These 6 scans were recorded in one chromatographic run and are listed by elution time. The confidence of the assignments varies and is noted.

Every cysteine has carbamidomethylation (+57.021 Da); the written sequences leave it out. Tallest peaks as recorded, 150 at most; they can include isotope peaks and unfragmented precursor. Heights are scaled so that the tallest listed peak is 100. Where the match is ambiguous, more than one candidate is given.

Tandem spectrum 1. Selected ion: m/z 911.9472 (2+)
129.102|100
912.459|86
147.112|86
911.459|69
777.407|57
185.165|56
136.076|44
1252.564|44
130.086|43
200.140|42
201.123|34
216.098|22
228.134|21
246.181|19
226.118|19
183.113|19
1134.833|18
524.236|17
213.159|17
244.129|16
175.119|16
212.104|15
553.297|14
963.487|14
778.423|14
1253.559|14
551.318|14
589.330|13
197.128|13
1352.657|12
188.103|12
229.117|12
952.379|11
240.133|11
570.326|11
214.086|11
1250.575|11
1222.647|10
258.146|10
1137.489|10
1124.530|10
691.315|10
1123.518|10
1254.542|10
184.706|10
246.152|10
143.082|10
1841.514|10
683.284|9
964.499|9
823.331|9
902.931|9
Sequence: QVDKVECWPETGFVK isolated at M+1
Confidence in the match: 99%
Calculated mass: 1820.8767 Da
Order not fixed by the main ion series: Q1-V2, D3-V5, P9-E10, T11-F13
Assigned peaks:
y(1)-H2O	129.102
y(1)-NH3	130.086
y(1)	147.112
a(2)	200.140
b(2)	228.134
y(2)	246.181
y(5)	551.318
b(5)-NH3	553.297
b(5)	570.326
y(7)	777.407
precursor-NH3²⁺	902.931
y(8)	963.487
y(9)	1123.518
y(9) M+1	1124.530
y(10)	1252.564
y(10) M+1	1253.559
b(10)-NH3	1254.542

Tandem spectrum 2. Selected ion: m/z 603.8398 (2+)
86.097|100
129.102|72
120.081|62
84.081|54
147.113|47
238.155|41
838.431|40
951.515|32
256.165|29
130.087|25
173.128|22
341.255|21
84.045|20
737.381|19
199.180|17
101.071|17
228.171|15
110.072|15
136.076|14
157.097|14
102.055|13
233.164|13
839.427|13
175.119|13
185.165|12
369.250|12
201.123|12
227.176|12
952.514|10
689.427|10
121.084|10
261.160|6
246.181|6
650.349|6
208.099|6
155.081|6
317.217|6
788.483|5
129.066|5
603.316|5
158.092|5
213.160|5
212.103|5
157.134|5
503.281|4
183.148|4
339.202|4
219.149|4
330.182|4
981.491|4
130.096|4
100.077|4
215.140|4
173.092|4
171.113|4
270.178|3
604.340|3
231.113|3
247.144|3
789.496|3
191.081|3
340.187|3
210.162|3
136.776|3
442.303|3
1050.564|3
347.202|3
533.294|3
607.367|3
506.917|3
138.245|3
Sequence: K[Formyl]VLTSFGEAVK
Confidence in the match: 55%
Next best: [Formyl]-KVLTSFGEAVK (confidence 35%)
Assigned peaks (first sequence):
Imm-E-H2O	84.045
Imm-K-NH3	84.081
Imm-L/I	86.097
Imm-E	102.055
Imm-F	120.081
Imm-F M+1	121.084
a(1)	129.102
y(1)-NH3	130.087
y(1)	147.113
internal AV	171.113
internal VL-CO	185.165
internal VL	213.160
internal LT	215.140
a(2)	228.171
b(2)-H2O	238.155
y(2)	246.181
b(2)	256.165
y(3)	317.217
a(3)	341.255
b(3)	369.250
y(5)	503.281
y(6)	650.349
y(7)	737.381
y(8)	838.431
y(8) M+1	839.427
y(9)	951.515
y(9) M+1	952.514

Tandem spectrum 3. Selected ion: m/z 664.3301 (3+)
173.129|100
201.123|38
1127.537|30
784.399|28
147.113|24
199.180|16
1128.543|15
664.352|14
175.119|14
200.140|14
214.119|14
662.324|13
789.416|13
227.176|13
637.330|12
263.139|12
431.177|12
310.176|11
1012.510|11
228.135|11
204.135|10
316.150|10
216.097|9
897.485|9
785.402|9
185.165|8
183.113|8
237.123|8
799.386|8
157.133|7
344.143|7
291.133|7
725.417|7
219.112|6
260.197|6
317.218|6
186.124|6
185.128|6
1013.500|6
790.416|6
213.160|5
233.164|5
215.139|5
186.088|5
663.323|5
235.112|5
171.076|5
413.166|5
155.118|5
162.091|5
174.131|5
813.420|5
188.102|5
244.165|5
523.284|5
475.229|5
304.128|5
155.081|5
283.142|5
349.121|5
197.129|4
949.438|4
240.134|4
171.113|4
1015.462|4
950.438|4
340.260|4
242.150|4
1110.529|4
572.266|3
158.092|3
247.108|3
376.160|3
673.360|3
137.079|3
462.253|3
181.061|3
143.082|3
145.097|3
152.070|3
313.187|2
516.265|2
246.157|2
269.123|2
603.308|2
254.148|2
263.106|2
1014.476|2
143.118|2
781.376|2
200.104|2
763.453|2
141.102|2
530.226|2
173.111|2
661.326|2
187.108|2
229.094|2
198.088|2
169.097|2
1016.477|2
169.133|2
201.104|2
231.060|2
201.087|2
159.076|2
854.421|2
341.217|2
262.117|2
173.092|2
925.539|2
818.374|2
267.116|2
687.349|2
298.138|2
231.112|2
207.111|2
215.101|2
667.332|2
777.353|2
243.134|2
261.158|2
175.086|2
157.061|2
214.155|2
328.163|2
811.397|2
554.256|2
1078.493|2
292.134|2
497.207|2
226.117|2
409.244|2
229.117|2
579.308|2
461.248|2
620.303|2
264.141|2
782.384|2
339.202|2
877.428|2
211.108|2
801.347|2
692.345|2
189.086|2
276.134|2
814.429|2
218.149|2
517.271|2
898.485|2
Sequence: QATVGDINIECPGM[Oxidation]LDLK isolated at M+1
Confidence in the match: 35%
Next best: QATVGDINIECP[Oxidation]GMLDLK isolated at M+1 (confidence 10%); none of these (confidence 55%)
Assigned peaks (first sequence):
y(1)	147.113
b(2)	200.104
y(2)	260.197
b(3)-H2O	283.142
y(8)²⁺	475.229
b(6)-H2O	554.256
b(6)	572.266
b(7)-H2O	667.332
y(7)-CH4SO	725.417
b(8)-H2O	781.376
b(8)-H2O M+1	782.384
y(7)	789.416
y(7) M+1	790.416
b(8)	799.386
y(8)	949.438
y(8) M+1	950.438
y(9)	1078.493

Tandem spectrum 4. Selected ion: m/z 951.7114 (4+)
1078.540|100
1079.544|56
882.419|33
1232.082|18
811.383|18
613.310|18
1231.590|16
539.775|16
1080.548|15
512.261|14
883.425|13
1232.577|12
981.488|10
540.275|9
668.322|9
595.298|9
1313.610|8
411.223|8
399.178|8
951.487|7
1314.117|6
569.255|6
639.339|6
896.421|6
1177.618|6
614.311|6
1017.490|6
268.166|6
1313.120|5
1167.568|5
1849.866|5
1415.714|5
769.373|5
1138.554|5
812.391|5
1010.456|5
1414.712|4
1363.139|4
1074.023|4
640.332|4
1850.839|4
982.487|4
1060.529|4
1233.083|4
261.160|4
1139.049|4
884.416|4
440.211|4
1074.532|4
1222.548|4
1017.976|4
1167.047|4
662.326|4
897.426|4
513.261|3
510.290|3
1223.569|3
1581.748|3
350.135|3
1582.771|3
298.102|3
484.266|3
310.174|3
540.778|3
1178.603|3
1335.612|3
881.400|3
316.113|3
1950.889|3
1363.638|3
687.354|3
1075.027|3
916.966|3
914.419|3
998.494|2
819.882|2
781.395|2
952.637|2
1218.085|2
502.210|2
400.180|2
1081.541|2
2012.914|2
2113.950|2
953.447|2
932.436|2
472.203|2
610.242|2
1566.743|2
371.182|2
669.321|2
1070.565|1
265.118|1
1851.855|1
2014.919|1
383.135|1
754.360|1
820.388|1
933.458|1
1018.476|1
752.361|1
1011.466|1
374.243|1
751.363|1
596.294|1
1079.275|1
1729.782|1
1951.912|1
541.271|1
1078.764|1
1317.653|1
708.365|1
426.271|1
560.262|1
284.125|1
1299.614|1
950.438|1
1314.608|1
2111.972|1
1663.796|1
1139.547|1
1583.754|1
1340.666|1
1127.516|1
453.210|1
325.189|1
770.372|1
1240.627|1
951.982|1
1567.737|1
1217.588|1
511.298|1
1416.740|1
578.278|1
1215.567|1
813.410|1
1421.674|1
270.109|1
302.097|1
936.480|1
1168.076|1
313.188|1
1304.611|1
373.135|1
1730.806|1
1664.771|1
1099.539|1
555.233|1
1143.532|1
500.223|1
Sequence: GHGFITPADGGPDIFVHISDIEGEYVPVAGDEVTYK isolated at M+2
Confidence in the match: 99%
Calculated mass: 3800.8210 Da
Order not fixed by the main ion series: G1-F4, P7-A8, P12-D13, F15-V16, H17-S19, Y35-K36
Assigned peaks:
internal FI	261.160
internal TY	265.118
internal PVA	268.166
internal GPD	270.109
internal PAD	284.125
internal EGE-H2O	298.102
internal GDE	302.097
y(2)	310.174
internal EGE	316.113
internal PVAG	325.189
internal GEY	350.135
a(4)	371.182
internal AGDE	373.135
b(4)	399.178
b(4) M+1	400.180
y(3)	411.223
internal PVAGD	440.211
internal HISD	453.210
a(5)	484.266
y(4)	510.290
y(4) M+1	511.298
b(5)	512.261
b(5) M+1	513.261
y(10)²⁺	539.775
y(10)²⁺ M+1	540.275
y(10)²⁺ M+2	540.778
internal PVAGDE	569.255
b(6)-H2O	595.298
b(6)	613.310
b(6) M+1	614.311
y(5)	639.339
b(19)³⁺	640.332
y(12)-NH3²⁺	662.326
b(14)²⁺	668.322
y(6)	754.360
b(8)	781.395
y(7)	811.383
y(7) M+1	812.391
y(15)-NH3²⁺	819.882
y(15)-NH3²⁺ M+1	820.388
y(8)	882.419
y(8) M+1	883.425
b(9)	896.421
b(9) M+1	897.426
y(17)-H2O²⁺	933.458
b(10)	953.447
y(9)	981.488
y(9) M+1	982.487
b(11)	1010.456
b(11) M+1	1011.466
b(20)²⁺	1017.490
y(10)-H2O	1060.529
b(21)²⁺	1074.023
b(21)²⁺ M+1	1074.532
b(21)²⁺ M+2	1075.027
y(10)	1078.540
y(10) M+1	1079.544
y(10) M+2	1080.548
b(22)²⁺	1138.554
b(22)²⁺ M+1	1139.049
b(22)²⁺ M+2	1139.547
b(23)²⁺	1167.047
y(11)	1177.618
b(13)	1222.548
b(24)²⁺	1231.590
b(24)²⁺ M+1	1232.082
b(24)²⁺ M+2	1232.577
b(24)²⁺ M+3	1233.083
b(25)²⁺	1313.120
b(25)²⁺ M+1	1313.610
b(25)²⁺ M+2	1314.117
b(25)²⁺ M+3	1314.608
b(14)	1335.612
y(12)	1340.666
b(16)	1581.748

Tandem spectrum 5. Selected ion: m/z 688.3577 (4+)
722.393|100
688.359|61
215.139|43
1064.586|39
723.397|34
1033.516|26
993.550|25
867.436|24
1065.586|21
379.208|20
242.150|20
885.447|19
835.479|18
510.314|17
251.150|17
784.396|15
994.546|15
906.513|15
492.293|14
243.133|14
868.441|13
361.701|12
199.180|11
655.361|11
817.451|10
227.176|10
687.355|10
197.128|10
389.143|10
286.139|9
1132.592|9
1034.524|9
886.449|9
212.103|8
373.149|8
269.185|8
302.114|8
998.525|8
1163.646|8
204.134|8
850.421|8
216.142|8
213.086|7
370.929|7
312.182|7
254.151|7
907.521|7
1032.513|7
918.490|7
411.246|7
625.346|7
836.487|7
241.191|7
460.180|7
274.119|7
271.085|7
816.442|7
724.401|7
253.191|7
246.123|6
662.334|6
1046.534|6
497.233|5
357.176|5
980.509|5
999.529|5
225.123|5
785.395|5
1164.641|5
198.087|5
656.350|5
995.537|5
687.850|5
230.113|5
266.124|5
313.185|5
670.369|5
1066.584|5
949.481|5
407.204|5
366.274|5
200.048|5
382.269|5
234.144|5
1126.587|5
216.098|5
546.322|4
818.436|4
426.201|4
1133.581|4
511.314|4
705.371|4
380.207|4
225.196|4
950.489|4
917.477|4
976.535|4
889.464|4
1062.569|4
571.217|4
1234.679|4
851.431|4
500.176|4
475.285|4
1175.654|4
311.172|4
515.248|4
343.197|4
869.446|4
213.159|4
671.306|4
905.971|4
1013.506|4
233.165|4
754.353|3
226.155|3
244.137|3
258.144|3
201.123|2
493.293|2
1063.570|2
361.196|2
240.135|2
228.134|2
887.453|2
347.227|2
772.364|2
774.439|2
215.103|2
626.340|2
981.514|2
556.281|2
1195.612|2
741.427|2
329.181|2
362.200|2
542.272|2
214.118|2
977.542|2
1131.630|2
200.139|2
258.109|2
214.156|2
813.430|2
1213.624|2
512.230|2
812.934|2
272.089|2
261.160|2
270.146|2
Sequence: IHQLYETLQSWDAVASALPDVVHR isolated at M+2
Confidence in the match: 98%
Calculated mass: 2747.4031 Da
Order not fixed by the main ion series: I1-H2, W11-D12, H23-R24
Assigned peaks:
internal TL-H2O	197.128
internal QS-H2O	198.087
internal ASA-H2O	212.103
internal PD	213.086
internal QL-CO	214.156
internal DV	215.103
internal TL	215.139
internal QS	216.098
internal TL M+1	216.142
internal ASA	230.113
internal VAS-H2O	240.135
internal QL	242.150
internal SW-CO	246.123
b(2)	251.150
internal VAS	258.144
internal HQ	266.124
internal SW	274.119
internal DAV	286.139
internal WD	302.114
internal LQS-H2O	311.172
y(2)	312.182
internal LQS	329.181
internal TLQ	343.197
internal DAVA	357.176
b(3)-H2O	361.196
y(6)²⁺	361.701
y(6)²⁺ M+1	362.200
internal WDA	373.149
b(3)	379.208
internal SWD	389.143
y(3)	411.246
internal SWDA	460.180
b(4)	492.293
b(4) M+1	493.293
y(4)	510.314
y(4) M+1	511.314
internal HQLY	542.272
y(5)	625.346
b(5)	655.361
y(6)-NH3	705.371
y(6)	722.393
y(6) M+1	723.397
y(6) M+2	724.401
b(6)	784.396
b(6) M+1	785.395
y(7)	835.479
y(7) M+1	836.487
b(7)-H2O	867.436
b(7)-H2O M+1	868.441
b(7)-H2O M+2	869.446
b(7)	885.447
b(7) M+1	886.449
b(7) M+2	887.453
y(8)	906.513
y(8) M+1	907.521
b(8)-H2O	980.509
b(8)-H2O M+1	981.514
y(9)	993.550
y(9) M+1	994.546
b(8)	998.525
b(8) M+1	999.529
y(10)	1064.586
y(10) M+1	1065.586
y(10) M+2	1066.584
b(9)	1126.587
y(11)	1163.646
y(11) M+1	1164.641
b(10)-H2O	1195.612
b(10)	1213.624
y(12)	1234.679

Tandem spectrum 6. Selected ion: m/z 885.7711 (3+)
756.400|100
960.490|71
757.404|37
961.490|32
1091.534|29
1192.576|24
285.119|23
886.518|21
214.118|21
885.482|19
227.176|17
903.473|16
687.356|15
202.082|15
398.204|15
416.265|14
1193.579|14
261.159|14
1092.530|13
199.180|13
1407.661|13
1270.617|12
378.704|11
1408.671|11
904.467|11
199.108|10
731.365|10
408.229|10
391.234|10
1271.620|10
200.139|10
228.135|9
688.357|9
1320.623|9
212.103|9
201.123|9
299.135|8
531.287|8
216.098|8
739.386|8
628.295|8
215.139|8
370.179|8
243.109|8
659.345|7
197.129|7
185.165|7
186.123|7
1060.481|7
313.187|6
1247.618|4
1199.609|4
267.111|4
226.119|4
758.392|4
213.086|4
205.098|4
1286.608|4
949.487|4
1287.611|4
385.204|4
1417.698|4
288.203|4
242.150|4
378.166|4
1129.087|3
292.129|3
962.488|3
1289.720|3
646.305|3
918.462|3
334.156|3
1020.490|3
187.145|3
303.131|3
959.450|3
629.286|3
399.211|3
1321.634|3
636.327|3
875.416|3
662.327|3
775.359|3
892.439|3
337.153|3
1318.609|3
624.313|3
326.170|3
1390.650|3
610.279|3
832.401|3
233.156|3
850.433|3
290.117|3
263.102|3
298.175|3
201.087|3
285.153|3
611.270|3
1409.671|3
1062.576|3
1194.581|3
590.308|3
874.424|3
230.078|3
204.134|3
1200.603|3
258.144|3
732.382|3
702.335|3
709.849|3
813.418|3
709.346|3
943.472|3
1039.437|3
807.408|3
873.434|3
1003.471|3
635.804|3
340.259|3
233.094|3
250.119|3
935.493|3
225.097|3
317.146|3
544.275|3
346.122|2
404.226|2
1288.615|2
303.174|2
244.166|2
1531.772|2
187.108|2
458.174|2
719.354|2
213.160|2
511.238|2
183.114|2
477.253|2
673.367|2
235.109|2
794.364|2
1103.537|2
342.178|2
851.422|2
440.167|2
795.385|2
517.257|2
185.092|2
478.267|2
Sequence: NSTLTEFVQNLSQTMGFPQDQIR isolated at M+1
Confidence in the match: 99%
Calculated mass: 2653.2806 Da
Order not fixed by the main ion series: L4-T5, F7-V8, N10-L11, I22-R23
Assigned peaks:
internal LS-H2O	183.114
internal TL-CO	187.145
internal TL-H2O	197.129
internal VQ-CO	200.139
internal LS	201.123
b(2)	202.082
internal GF	205.098
internal TL	215.139
internal SQ	216.098
internal PQ	226.119
internal VQ	228.135
internal TM	233.094
internal QI	242.150
internal QN	243.109
b(3)-H2O	285.119
y(2)	288.203
internal TMG	290.117
internal SQT-H2O	299.135
b(3)	303.131
internal SQT	317.146
internal VQN	342.178
internal TEF	378.166
y(6)²⁺	378.704
b(4)-H2O	398.204
b(4)-H2O M+1	399.211
y(3)	416.265
b(5)	517.257
y(4)	531.287
b(6)-H2O	628.295
b(6)-NH3	629.286
b(6)	646.305
y(5)	659.345
y(6)-NH3	739.386
y(6)	756.400
y(6) M+1	757.404
b(7)-H2O	775.359
y(15)-NH3²⁺	873.434
b(8)-H2O	874.424
b(8)-NH3	875.416
b(8)	892.439
y(7)	903.473
y(8)-NH3	943.472
y(8)	960.490
y(8) M+1	961.490
y(8) M+2	962.488
b(9)-NH3	1003.471
b(9)	1020.490
y(9)	1091.534
y(9) M+1	1092.530
y(10)	1192.576
y(10) M+1	1193.579
y(10) M+2	1194.581
b(11)	1247.618
y(22)²⁺	1270.617
y(11)	1320.623
y(11) M+1	1321.634
y(12)-NH3	1390.650
y(12)	1407.661
y(12) M+1	1408.671
y(12) M+2	1409.671

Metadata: This sample is of Taeniopygia guttata origin. Gonads dounced in RIPA buffer, 150 µg protein run on NuPAGE gel, 4 molecular-weight fractions per sample, in-gel trypsin digestion, StageTip desalting; EASY-nLC 1200 C18 215-min gradient, Q Exactive HF Top20 DDA, MaxQuant LFQ. Digestion protease: trypsin. Method used for fragmentation: HCD.